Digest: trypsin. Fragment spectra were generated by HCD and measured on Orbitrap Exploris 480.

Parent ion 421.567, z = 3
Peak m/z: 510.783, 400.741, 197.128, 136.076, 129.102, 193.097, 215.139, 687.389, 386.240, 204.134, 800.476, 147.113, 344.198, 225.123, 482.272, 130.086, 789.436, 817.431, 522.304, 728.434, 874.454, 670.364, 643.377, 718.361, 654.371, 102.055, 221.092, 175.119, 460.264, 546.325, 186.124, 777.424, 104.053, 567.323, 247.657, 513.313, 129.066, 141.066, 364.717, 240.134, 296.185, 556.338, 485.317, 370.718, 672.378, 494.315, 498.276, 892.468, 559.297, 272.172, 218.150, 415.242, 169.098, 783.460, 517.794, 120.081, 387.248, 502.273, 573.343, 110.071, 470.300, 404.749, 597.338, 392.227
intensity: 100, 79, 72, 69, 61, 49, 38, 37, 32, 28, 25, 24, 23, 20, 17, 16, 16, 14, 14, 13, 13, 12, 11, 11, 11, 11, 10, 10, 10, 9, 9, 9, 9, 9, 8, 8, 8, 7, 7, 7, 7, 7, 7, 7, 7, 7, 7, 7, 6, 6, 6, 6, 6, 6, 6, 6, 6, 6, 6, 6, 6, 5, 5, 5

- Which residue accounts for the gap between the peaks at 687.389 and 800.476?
  The match is leucine or isoleucine (L/I): gap 113.087, residue mass 113.084.

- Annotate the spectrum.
  147.113 (y1), 204.134 (y2), 573.343 (y5), 687.389 (y6), 344.198 (y6^2), 800.476 (y7), 400.741 (y7^2), 482.272 (y8^2), 510.783 (y9^2), 567.323 (y10^2), 129.102 (y1-H2O), 130.086 (y1-NH3), 186.124 (y2-H2O), 670.364 (y6-NH3), 392.227 (y7-NH3^2), 502.273 (y9-NH3^2), 225.123 (b2-H2O), 102.055 (a1), 215.139 (a2), 193.097 (GY-CO internal), 221.092 (GY internal), 498.276 (INRN internal), 136.076 (imm. Y)

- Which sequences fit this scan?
  - ELGYINRNVGK - firm, 99%

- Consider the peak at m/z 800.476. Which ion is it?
  m/z 800.476 is identified as y7, representing the last 7 residues (INRNVGK), charge 1+.